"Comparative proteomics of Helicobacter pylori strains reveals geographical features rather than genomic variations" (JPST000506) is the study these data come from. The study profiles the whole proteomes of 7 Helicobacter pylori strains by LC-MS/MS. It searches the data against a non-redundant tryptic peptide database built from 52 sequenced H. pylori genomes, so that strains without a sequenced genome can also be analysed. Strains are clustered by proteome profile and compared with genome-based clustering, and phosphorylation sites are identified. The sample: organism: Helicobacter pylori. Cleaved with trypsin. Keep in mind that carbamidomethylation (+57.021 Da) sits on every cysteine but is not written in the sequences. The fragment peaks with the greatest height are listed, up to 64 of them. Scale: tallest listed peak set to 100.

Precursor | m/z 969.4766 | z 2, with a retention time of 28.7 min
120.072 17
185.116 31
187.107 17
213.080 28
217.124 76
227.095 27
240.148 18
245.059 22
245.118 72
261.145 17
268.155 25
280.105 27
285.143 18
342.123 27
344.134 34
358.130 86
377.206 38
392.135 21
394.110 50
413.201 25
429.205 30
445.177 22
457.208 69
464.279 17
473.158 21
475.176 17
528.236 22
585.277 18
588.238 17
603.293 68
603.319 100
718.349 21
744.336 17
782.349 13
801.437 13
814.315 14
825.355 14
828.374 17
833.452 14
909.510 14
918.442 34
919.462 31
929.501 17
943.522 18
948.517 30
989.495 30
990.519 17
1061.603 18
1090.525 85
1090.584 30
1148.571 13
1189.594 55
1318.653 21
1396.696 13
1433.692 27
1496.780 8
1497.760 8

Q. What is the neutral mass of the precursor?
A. 1936.939 Da, where the mass equals 2 times (m/z − 1.00728).

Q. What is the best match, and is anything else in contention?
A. IMLFDEVTASLDPEMVK (prob. 99%)

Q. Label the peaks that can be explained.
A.
- 603.319: y5+
- 718.349: y6+
- 918.442: y8+
- 989.495: y9+
- 1090.525: y10+
- 1189.594: y11+
- 1318.653: y12+
- 1433.692: y13+
- 413.201: internal-SLDP
- 457.208: internal-PEMV

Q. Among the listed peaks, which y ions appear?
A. y5, y6, y8, y9, y10, y11, y12 and y13.

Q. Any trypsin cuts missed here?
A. No site was missed.

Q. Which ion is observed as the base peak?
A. The peak at m/z 603.319 is y5+: the last 5 residues (PEMVK), charge 1+.